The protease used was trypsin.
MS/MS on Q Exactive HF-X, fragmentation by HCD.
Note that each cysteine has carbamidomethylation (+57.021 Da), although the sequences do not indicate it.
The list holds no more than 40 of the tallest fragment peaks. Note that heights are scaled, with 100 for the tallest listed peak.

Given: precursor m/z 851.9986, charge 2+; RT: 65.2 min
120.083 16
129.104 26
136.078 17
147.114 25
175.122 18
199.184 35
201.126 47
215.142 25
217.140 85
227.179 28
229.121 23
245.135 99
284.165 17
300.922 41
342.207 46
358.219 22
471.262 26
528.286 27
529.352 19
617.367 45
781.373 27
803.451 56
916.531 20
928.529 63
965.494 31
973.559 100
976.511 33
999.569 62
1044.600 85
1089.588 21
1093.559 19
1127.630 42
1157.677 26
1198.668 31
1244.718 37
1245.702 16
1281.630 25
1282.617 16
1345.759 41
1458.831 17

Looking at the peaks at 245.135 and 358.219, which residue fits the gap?
The step is 113.084; leucine or isoleucine (L/I) has residue mass 113.084 and matches it.

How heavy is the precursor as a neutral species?
The m/z less the proton mass (1.00728), all multiplied by 2, is 1701.983 Da.

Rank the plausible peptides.
#1 MIITSLAGLWGSNLVK (confident)

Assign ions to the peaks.
- y1-H2O, 129.104
- y1, 147.114
- internal-II-CO, 199.184
- internal-SL, 201.126
- internal-IT, 215.142
- a2, 217.140
- internal-II, 227.179
- b2, 245.135
- b3, 358.219
- b5-H2O, 528.286
- y6, 617.367
- y7, 803.451
- y8, 916.531
- y9, 973.559
- y10, 1044.600
- y11, 1157.677
- y12, 1244.718
- y13, 1345.759
- y14, 1458.831

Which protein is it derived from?
CAP-Gly protein (RAK27_13375, A0AAW9K871, Carnobacterium maltaromaticum), residues 326 to 341.

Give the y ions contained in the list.
y1, y6, y7, y8, y9, y10, y11, y12, y13 and y14.

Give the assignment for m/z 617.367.
At m/z 617.367 the ion is y6, which denotes the last 6 residues (GSNLVK), charge 1+.

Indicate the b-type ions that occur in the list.
b2 and b3.